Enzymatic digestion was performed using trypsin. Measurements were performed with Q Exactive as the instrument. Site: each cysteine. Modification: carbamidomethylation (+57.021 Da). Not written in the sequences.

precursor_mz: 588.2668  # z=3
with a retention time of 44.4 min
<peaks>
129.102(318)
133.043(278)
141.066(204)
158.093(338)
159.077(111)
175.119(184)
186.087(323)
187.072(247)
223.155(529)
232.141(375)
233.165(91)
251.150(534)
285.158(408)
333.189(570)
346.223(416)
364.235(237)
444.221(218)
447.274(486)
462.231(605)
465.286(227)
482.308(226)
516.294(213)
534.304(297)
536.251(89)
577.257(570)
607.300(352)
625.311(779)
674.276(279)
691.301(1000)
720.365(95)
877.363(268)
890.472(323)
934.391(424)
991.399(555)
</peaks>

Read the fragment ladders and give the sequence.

The precursor's neutral mass is 1761.779 Da, given m/z 588.2668 and charge 3+.

y series from the C-terminal end, starting value H2O + H+ (19.018):
y1 175.119: +156.101 = R
y2 232.141: +57.022 = G
y3 333.189: +101.048 = T
y4 462.231: +129.042 = E
y5 577.257: +115.026 = D
y6 691.301: +114.044 = N
y(n) 877.363: +186.062 = maybe W, or A + D, or E + G; order not shown
y(n) 934.391: +57.028 = G
y(n) 991.399: +57.008 = G
Last y ion to MH+: 771.39 = a gap, not read here

Reading from the N-terminal end, the b series starts at a proton (1.007):
b2 251.150: +250.143 = maybe H + L/I; order not shown
b3 364.235: +113.085 = L/I
b4 465.286: +101.051 = T
b5 625.311: +160.025 = C(+57.02)

Given the precursor mass, the b ion at 625.311 and the y ion at 991.399 break bonds that are 147.08 apart: F

Sequence with mass gaps: [250.143]LTCFGG[186.062]NDETGR. Mass does not tell L from I, so L stands for either.

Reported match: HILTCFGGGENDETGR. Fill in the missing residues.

The gap of 250.143 is HI, calculated 250.143.
The gap of 186.062 is GE, calculated 186.064.
Whole peptide: calculated 1761.774 Da, measured 1761.779.

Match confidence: 99%
Peak labels: 691.301 -> y6, 625.311 -> b5, 462.231 -> y4, 333.189 -> y3, 577.257 -> y5, 991.399 -> y10, 251.150 -> b2, 223.155 -> a2, 447.274 -> b4-H2O, 934.391 -> y9, 346.223 -> b3-H2O, 232.141 -> y2, 607.300 -> b5-H2O, 158.093 -> y1-NH3, 674.276 -> y6-NH3, 133.043 -> imm C(cam), 877.363 -> y8, 187.072 -> int GE, 364.235 -> b3, 465.286 -> b4, 444.221 -> y4-H2O, 141.066 -> int TG-H2O, 175.119 -> y1, 159.077 -> int TG